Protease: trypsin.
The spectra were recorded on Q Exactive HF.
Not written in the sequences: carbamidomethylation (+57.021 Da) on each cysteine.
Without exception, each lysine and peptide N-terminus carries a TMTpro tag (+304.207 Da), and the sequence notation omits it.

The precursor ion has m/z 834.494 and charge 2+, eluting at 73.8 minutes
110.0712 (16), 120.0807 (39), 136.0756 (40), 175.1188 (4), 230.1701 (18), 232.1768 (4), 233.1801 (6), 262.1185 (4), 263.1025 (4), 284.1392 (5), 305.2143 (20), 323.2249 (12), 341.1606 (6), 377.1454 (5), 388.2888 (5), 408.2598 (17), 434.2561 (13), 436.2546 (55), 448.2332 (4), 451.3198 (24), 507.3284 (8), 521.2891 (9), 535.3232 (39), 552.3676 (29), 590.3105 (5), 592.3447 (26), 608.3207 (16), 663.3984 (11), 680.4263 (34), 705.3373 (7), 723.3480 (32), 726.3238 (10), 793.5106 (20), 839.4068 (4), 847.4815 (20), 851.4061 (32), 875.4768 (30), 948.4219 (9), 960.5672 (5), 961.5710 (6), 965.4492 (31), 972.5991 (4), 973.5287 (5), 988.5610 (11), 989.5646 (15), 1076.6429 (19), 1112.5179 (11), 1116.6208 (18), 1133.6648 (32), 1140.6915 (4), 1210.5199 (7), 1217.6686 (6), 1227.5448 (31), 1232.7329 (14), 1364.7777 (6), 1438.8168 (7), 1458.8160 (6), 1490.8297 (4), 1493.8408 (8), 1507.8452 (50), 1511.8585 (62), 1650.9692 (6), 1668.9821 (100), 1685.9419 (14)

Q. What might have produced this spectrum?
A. MVGPWIQTK
Match confidence: confident, 99%

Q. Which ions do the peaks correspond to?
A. 451.3198 y1; 552.3676 y2; 680.4263 y3; 793.5106 y4; 1076.6429 y6; 1133.6648 y7; 1232.7329 y8; 436.2546 b1; 535.3232 b2; 592.3447 b3; 875.4768 b5; 988.5610 b6; 1116.6208 b7; 1217.6686 b8; 663.3984 y3-NH3; 961.5710 y5-H2O; 408.2598 a1; 507.3284 a2; 847.4815 a5; 960.5672 a6; 341.1606 internal-GPW; 305.2143 whole tag

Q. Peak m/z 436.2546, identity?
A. mz=436.2546; ion=b1; description=the first residue (M), charge 1+

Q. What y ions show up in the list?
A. y1, y2, y3, y4, y6, y7 and y8.